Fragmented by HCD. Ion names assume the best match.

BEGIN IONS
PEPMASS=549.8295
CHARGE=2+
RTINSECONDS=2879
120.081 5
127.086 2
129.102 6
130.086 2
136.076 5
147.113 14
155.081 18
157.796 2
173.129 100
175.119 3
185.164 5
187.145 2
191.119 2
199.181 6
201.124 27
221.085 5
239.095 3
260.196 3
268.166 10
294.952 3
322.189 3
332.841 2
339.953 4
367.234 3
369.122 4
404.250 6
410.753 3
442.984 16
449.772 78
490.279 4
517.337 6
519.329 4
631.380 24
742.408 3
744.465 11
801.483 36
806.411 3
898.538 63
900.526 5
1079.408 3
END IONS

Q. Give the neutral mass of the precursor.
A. Multiplying (m/z − 1.00728) by 2 gives a neutral mass of 1097.644 Da.

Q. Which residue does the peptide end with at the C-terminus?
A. Lysine (K)

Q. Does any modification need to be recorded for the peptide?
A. No, there is none to report.

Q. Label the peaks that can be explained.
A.
- y1 +K, 147.113
- y2 +L, 260.196
- y4 +GS, 404.250
- y5 +L, 517.337
- y6 +N, 631.380
- y7 +L, 744.465
- y8 +G, 801.483
- y9 +P, 898.538
- y9^2, 449.772
- b2 +SL, 201.124
- y1-H2O, 129.102
- y1-NH3, 130.086
- a2, 173.129
- PG-CO internal, 127.086
- PG internal, 155.081
- LPG internal, 268.166

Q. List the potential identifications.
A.
* SLPGLNLGSLK [secure]

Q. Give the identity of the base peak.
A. The annotation at m/z 173.129 is a2, which stands for the first 2 residues (SL), charge 1+, minus CO.

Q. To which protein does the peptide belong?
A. Complexin-3 (CPLX3, Q8WVH0), residues 128 to 138.

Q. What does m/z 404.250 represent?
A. That peak, m/z 404.250, is y4: the last 4 residues (GSLK), charge 1+.

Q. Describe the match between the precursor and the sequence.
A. Calculated m/z: 549.8295; error: 0.0 ppm.